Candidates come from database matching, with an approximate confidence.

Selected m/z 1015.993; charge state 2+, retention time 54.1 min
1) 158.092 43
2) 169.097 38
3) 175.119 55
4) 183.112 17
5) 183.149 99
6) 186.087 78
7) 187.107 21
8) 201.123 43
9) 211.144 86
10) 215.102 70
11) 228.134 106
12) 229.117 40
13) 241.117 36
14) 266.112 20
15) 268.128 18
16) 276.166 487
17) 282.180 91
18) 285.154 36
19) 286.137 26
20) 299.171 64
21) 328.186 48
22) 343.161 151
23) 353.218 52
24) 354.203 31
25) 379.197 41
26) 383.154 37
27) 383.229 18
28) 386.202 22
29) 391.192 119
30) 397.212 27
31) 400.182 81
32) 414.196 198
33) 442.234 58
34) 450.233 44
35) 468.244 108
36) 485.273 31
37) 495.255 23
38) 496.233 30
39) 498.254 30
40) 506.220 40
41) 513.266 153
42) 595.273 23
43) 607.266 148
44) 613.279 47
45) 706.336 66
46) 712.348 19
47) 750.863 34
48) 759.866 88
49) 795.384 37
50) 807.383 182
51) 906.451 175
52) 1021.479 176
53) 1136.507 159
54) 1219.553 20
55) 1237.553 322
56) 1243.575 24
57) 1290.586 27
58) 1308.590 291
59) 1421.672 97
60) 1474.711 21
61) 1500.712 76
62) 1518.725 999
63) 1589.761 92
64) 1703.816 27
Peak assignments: 175.119 = y1 +R, 276.166 = y2 +T, 391.192 = y3 +D, 506.220 = y4 +D, 607.266 = y5 +T, 706.336 = y6 +V, 807.383 = y7 +T, 906.451 = y8 +V, 1021.479 = y9 +D, 1136.507 = y10 +D, 1237.553 = y11 +T, 1308.590 = y12 +A, 1421.672 = y13 +L, 1518.725 = y14 +P, 759.866 = y14++, 1589.761 = y15 +A, 795.384 = y15++, 1703.816 = y16 +N, 215.102 = b2 +VD, 328.186 = b3 +L, 513.266 = b5 +NA, 158.092 = y1-NH3, 1290.586 = y12-H2O, 1500.712 = y14-H2O, 750.863 = y14-H2O++, 495.255 = b5-H2O, 187.107 = a2, 485.273 = a5, 169.097 = internal AP, 183.112 = internal VT-H2O, 183.149 = internal PL-CO, 186.087 = internal NA, 201.123 = internal VT, 211.144 = internal PL, 228.134 = internal LN, 229.117 = internal DL, 282.180 = internal APL, 299.171 = internal LNA, 343.161 = internal DLN, 353.218 = internal APLA, 383.229 = internal PLAT, 414.196 = internal DLNA, 498.254 = internal PLATD, 613.279 = internal PLATDD
Candidate: VDLNAPLATDDVTVTDDTR
Confidence in the match: 99%
Lower-ranked matches: none
Modifications: none
Calculated monoisotopic mass: 2029.9804 Da
Bond coverage: 17 of 18

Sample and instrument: Sample species: Phaeodactylum tricornutum. Conditions of this sample: material: cells. The proteins had been digested by trypsin. For these measurements the instrument was Q Exactive Plus.